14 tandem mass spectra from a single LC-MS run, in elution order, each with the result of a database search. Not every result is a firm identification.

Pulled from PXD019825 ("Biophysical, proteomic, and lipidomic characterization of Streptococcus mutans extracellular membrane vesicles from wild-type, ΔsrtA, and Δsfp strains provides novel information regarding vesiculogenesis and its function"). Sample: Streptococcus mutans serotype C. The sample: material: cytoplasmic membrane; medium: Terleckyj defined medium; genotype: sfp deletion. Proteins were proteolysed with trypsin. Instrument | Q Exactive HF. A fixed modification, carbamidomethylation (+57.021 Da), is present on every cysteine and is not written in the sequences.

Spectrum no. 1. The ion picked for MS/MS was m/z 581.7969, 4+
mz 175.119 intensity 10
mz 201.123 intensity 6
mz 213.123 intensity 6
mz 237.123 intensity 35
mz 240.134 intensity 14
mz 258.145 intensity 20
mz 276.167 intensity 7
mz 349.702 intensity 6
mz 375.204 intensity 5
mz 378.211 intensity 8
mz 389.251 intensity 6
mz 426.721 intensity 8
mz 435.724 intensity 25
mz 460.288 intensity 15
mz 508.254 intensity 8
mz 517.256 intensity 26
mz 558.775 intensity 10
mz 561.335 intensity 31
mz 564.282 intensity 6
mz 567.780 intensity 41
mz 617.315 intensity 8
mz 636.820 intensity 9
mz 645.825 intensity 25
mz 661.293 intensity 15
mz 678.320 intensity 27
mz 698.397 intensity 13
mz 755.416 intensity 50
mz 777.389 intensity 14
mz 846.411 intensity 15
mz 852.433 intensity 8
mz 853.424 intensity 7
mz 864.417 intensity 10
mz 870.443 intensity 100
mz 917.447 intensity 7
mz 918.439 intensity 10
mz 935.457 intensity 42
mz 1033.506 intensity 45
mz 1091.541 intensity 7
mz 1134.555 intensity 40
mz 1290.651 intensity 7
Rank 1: unknown

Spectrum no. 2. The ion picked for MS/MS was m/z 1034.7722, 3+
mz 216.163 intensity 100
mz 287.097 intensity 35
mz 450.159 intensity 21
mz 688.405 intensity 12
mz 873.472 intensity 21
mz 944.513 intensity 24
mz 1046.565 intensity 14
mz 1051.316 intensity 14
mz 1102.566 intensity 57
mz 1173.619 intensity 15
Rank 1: N[Deamidated]GNYDTGDDASDETASNSNAGTANANSQIVK, 0.55
Labelled peaks:
- 873.472: y8
- 944.513: y9
- 1102.566: y11
- 1173.619: y12
- 287.097: b3
- 450.159: b4

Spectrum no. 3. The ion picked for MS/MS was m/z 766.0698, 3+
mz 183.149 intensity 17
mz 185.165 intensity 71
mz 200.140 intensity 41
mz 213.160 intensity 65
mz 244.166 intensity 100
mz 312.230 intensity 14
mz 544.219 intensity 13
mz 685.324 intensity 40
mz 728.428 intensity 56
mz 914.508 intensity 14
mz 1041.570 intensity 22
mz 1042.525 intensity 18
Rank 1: IVVMDKGHM[Oxidation]VQQANPTELLR as its M+1 isotope, 0.40 / IVVM[Oxidation]DKGHMVQQANPTELLR as its M+1 isotope, 0.15
The peaks do not settle the modification site.
Labelled peaks (first sequence):
- 728.428: y6
- 1041.570: y9
- 213.160: b2
- 312.230: b3
- 185.165: a2

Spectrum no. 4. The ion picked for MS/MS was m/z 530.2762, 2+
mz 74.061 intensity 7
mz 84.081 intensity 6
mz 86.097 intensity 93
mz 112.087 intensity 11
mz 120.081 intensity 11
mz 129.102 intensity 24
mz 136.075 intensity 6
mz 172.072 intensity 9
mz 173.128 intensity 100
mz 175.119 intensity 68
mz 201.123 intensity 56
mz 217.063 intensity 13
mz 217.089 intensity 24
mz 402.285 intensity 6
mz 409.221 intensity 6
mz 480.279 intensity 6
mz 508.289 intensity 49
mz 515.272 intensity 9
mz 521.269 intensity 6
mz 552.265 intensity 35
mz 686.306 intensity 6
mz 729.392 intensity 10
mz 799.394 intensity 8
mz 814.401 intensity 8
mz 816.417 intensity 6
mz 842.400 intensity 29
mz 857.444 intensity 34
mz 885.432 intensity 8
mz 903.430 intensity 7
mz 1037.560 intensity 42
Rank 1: SIITDVYAR plus a sodium ion in place of a proton (+21.982 Da), site not determined, 0.90
Labelled peaks:
- 175.119: y1
- 409.221: y3
- 508.289: y4
- 201.123: b2
- 552.265: b5
- 814.401: b7
- 885.432: b8
- 842.400: y7-NH3
- 173.128: a2
- 857.444: a8
- 521.269: precursor-H2O++
- 74.061: imm T
- 86.097: imm L/I
- 112.087: imm R-NH3
- 136.075: imm Y

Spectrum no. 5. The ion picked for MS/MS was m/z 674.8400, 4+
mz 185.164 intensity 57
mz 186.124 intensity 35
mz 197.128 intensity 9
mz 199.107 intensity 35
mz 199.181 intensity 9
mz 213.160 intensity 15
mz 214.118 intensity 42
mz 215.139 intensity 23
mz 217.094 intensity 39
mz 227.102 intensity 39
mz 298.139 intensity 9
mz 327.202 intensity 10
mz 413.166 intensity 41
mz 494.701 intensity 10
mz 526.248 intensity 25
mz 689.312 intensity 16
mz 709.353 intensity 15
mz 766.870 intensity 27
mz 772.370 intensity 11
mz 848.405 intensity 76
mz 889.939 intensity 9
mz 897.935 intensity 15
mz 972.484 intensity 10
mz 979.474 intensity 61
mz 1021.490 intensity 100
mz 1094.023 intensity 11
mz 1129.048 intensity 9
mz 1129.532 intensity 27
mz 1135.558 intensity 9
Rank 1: VLPEADIYVYDNNSKDRTNELAR as its M+1 isotope, 0.90
Labelled peaks:
- 709.353: y12++
- 766.870: y13++
- 848.405: y14++
- 897.935: y15++
- 979.474: y16++
- 1129.048: y19++
- 213.160: b2
- 185.164: a2
- 298.139: internal-PEA
- 413.166: internal-PEAD
- 526.248: internal-PEADI
- 689.312: internal-PEADIY

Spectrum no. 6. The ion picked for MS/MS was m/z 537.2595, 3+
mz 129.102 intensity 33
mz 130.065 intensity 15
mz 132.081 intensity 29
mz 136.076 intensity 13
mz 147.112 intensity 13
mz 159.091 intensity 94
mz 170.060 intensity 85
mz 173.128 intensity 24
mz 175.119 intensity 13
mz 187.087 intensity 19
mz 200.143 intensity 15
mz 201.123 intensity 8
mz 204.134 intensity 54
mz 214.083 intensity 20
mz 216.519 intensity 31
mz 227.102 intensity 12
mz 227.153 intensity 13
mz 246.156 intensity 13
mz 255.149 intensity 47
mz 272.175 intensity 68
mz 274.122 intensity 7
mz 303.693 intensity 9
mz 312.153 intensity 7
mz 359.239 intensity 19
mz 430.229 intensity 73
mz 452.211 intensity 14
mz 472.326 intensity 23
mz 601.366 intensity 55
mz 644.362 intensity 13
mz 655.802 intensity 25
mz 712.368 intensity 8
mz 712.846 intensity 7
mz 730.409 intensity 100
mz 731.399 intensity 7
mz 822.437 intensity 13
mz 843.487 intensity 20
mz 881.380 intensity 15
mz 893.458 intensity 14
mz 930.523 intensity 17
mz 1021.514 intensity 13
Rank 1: WICEQAGVTLPEGK with a sodium ion in place of a proton (+21.982 Da); the site is not settled, 0.90
Labelled peaks:
- 147.112: y1
- 204.134: y2
- 452.211: y4
- 822.437: y8
- 893.458: y9
- 1021.514: y10
- 655.802: y12++
- 129.102: y1-H2O
- 272.175: a2
- 159.091: imm W

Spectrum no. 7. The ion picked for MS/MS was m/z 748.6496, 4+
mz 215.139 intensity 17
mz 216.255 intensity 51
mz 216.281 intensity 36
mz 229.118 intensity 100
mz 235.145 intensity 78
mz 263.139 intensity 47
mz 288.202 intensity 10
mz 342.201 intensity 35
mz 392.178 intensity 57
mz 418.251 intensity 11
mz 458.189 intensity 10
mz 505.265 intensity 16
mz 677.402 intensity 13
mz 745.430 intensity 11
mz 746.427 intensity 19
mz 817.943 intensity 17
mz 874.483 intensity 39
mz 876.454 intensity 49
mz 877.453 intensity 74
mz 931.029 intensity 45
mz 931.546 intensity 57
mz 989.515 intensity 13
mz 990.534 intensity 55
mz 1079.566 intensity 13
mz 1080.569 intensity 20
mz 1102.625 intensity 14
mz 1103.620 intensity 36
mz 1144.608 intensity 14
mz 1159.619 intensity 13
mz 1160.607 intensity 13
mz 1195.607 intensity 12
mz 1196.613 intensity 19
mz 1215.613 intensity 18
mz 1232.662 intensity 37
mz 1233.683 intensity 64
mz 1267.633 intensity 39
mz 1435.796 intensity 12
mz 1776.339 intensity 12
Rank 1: DILTTEDENVIIAQYKDQATALNGVKK as its M+1 isotope, 0.90
Labelled peaks:
- 1435.796: y13
- 817.943: y15++
- 874.483: y16++
- 931.029: y17++
- 1159.619: y21++
- 229.118: b2
- 342.201: b3
- 458.189: internal-DENV

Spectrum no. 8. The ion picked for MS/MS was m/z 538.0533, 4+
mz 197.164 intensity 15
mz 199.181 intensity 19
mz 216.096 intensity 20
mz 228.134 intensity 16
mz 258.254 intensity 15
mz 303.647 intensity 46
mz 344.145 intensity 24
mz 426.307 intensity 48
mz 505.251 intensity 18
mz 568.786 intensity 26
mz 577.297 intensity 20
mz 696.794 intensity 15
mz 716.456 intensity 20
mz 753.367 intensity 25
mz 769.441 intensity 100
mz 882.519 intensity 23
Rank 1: KAILIDDILNTGKTFAESAK as its M+1 isotope, 0.90
Labelled peaks:
- 505.251: y5
- 753.367: y7
- 577.297: y11++
- 426.307: b4
- 769.441: b7
- 882.519: b8
- 568.786: y11-NH3++
- 216.096: internal-NT
- 228.134: internal-LN
- 344.145: internal-IDD

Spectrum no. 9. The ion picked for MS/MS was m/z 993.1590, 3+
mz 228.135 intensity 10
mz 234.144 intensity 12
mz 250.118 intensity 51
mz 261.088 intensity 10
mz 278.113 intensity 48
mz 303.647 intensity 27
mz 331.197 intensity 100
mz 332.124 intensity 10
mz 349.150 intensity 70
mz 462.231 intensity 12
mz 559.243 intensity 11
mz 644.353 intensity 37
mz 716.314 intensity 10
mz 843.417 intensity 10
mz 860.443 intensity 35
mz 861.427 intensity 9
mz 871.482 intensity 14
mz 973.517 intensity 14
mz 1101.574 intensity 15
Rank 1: NYALNIN[Deamidated]GKTFFFDETGALSNNTLPSK, 0.65 / NYALNINGKTFFFDETGALSNNTLPSK as its M+1 isotope, 0.15 / NYALN[Deamidated]INGKTFFFDETGALSNNTLPSK, 0.10
Either deamidation, or the instrument picked a heavier isotope.
Labelled peaks (first sequence):
- 234.144: y2
- 331.197: y3
- 860.443: y8
- 973.517: y9
- 1101.574: y11
- 278.113: b2
- 349.150: b3
- 462.231: b4
- 843.417: y8-NH3
- 261.088: b2-NH3
- 332.124: b3-NH3
- 559.243: b5-NH3
- 250.118: a2
- 228.135: internal-LN

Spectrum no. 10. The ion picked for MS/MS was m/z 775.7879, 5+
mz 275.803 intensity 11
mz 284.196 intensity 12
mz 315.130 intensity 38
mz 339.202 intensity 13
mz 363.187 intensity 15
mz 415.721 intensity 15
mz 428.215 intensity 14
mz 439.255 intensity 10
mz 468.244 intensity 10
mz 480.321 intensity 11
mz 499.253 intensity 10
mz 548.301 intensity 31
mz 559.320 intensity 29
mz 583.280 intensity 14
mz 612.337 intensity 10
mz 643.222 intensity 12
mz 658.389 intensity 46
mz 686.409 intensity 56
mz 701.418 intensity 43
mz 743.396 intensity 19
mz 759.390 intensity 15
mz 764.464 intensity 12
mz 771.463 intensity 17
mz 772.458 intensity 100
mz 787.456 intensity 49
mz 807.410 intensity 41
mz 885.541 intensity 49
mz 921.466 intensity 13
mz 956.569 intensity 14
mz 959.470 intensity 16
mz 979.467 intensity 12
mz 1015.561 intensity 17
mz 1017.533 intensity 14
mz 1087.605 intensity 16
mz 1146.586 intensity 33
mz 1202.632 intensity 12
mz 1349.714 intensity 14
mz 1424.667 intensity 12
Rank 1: RFMLPNAEYLIHQPMGGTGGGTQQSDMAIAAEQLLK as its M+1 isotope, 0.85
Labelled peaks:
- 701.418: y6
- 772.458: y7
- 885.541: y8
- 956.569: y9
- 1087.605: y10
- 1202.632: y11
- 548.301: b4
- 759.390: b6
- 415.721: b7++
- 959.470: b8
- 743.396: b12++
- 807.410: b13++
- 921.466: b15++
- 979.467: y20-H2O++
- 315.130: internal-NAE

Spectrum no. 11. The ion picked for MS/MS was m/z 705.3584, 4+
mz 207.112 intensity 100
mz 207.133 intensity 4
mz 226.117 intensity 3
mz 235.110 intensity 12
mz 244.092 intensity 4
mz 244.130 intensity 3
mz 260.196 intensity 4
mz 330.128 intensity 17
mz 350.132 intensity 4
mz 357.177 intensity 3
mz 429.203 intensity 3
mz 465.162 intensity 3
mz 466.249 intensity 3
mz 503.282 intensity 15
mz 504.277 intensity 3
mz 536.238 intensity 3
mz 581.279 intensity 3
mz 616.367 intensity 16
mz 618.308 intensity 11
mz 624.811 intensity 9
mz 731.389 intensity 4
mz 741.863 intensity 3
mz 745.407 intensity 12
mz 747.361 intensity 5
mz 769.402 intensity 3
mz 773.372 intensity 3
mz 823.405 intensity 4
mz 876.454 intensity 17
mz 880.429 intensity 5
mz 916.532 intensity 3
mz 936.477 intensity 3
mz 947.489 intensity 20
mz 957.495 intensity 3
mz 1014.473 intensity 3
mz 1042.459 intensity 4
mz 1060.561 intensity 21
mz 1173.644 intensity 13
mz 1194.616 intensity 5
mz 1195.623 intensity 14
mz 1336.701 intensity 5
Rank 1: SFDDVVDKTGIAPHYILAMELDQLK, 0.99
Labelled peaks:
- 260.196: y2
- 503.282: y4
- 616.367: y5
- 745.407: y6
- 876.454: y7
- 947.489: y8
- 1060.561: y9
- 1173.644: y10
- 1336.701: y11
- 235.110: b2
- 350.132: b3
- 465.162: b4
- 624.811: b12++
- 741.863: b14++
- 823.405: b15++
- 936.477: b17++
- 207.112: a2
- 244.092: internal-DQ
- 244.130: internal-DK
- 330.128: internal-DDV
- 357.177: internal-LDQ

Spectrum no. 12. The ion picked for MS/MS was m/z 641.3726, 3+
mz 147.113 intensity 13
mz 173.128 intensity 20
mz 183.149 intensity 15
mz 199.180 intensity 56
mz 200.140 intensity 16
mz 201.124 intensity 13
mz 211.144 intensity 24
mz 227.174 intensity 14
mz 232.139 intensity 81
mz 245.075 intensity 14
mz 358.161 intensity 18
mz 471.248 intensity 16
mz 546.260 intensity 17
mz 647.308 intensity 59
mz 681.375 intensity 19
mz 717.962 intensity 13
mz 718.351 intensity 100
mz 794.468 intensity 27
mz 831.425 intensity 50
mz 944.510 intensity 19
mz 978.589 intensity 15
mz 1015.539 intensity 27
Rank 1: LIDELPIIALLATQAN[Deamidated]GR, 0.98
Labelled peaks:
- 232.139: y2
- 546.260: y5
- 647.308: y6
- 718.351: y7
- 831.425: y8
- 944.510: y9
- 1015.539: y10
- 227.174: b2
- 471.248: b4
- 681.375: b6
- 794.468: b7
- 978.589: b9
- 199.180: a2
- 183.149: internal-LP-CO
- 211.144: internal-LP
- 245.075: internal-DE
- 358.161: internal-IDE

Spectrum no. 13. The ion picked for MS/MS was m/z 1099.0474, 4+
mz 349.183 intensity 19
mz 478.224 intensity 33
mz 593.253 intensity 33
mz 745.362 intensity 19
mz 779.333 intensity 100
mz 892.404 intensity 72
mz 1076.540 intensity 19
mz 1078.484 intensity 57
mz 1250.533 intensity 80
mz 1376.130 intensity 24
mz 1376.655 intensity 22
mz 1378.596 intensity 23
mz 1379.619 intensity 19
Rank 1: GKNSTWAPSFLIQVLPDGTTKVLAEMTQQGDWIWDESSR as its M+1 isotope, 0.50 / GKNSTWAPSFLIQVLPDGTTKVLAEMTQ[Deamidated]QGDWIWDESSR, 0.05
Either deamidation, or the instrument picked a heavier isotope.
Labelled peaks (first sequence):
- 349.183: y3
- 478.224: y4
- 593.253: y5
- 779.333: y6
- 892.404: y7
- 1078.484: y8
- 1250.533: y10
- 1378.596: y11
- 745.362: b7

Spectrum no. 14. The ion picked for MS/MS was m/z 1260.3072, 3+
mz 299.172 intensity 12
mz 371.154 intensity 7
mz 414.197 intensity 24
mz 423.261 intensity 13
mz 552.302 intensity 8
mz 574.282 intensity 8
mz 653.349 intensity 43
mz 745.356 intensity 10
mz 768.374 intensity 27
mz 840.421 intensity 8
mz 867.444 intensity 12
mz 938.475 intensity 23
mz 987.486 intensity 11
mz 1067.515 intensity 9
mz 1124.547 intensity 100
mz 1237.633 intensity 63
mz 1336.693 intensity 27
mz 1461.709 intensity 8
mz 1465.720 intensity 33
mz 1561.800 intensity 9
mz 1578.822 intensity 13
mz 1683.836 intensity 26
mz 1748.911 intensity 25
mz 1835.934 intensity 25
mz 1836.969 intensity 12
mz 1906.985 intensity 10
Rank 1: unassigned